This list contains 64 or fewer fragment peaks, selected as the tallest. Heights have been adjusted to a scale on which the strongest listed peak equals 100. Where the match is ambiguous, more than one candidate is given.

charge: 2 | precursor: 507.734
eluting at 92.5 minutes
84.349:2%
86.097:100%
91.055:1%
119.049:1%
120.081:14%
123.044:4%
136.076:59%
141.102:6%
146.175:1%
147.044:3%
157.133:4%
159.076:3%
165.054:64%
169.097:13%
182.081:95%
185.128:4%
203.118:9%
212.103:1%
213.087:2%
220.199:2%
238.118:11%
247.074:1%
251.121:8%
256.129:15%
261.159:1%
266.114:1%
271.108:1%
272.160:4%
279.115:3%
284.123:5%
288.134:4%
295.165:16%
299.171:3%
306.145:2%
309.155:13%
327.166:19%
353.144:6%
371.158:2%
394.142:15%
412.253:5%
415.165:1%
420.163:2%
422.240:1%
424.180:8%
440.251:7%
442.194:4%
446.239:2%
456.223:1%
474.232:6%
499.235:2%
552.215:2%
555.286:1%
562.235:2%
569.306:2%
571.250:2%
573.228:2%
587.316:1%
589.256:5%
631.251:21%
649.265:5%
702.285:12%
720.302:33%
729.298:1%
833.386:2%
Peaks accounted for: 182.08 = y(1) +Y | 295.17 = y(2) +L | 279.12 = b(2) +FM | 394.14 = b(3) +D | 562.24 = b(5) +PA | 649.27 = b(6) +S | 720.30 = b(7) +A | 833.39 = b(8) +L | 631.25 = b(6)-H2O | 702.29 = b(7)-H2O | 251.12 = a(2) | 141.10 = int(PA-CO) | 157.13 = int(AL-CO) | 159.08 = int(AS) | 169.10 = int(PA) | 185.13 = int(AL) | 213.09 = int(DP) | 238.12 = int(PAS-H2O) | 247.07 = int(MD) | 256.13 = int(PAS) | 272.16 = int(SAL) | 284.12 = int(DPA) | 327.17 = int(PASA) | 371.16 = int(DPAS) | 415.17 = int(MDPA) | 440.25 = int(PASAL) | 86.10 = immonium L/I | 120.08 = immonium F | 136.08 = immonium Y
Match: FMDPASALY 98%
Monoisotopic mass: 1013.4528 Da | Backbone bonds with an ion: 6 of 8 | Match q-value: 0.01 | Protein's organism: Homo sapiens | Order not fixed by the main ion series: F1-M2, P4-A5

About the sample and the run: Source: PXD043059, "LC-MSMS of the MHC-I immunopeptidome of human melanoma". The analysed material came from Homo sapiens. No protease digestion was performed before the peptides were measured. Spectrometer: orbitrap.